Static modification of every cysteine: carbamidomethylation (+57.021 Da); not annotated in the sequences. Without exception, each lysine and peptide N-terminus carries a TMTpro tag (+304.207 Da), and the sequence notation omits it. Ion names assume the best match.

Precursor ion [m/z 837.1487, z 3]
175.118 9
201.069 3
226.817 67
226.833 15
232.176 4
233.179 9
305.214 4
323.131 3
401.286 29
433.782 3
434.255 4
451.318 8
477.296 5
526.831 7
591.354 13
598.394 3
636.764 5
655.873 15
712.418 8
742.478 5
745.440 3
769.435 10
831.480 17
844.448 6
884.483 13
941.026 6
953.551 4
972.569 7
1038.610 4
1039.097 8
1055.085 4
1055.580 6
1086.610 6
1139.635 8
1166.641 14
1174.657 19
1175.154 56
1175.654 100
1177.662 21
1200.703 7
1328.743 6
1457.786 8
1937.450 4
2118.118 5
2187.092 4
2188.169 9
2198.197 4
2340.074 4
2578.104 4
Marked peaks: 175.118 -> y(1)+; 305.214 -> cleaved tag; 401.286 -> y(3)+; 433.782 -> b(2)++; 434.255 -> b(1)+; 477.296 -> b(3)++; 526.831 -> b(4)++; 591.354 -> b(5)++; 655.873 -> b(6)++; 712.418 -> b(7)++; 742.478 -> y(6)+; 769.435 -> b(8)++; 831.480 -> p-NH3+++; 884.483 -> b(10)++; 941.026 -> b(11)++; 972.569 -> y(8)+; 1055.085 -> b(13)++; 1055.580 -> b(13)++ isotope; 1086.610 -> y(9)+; 1328.743 -> y(11)+; 1457.786 -> y(12)+
ID: EKSVEELNTELLN(deam)LLR
How sure: 0.98
Modified residues: deamidation on N13
Precursor mass error: -2.1 ppm
Share of listed intensity explained: 32%
Bond coverage: 12 of 15
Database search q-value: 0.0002

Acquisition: Digested with trypsin. Acquisition instrument: Orbitrap Fusion Lumos.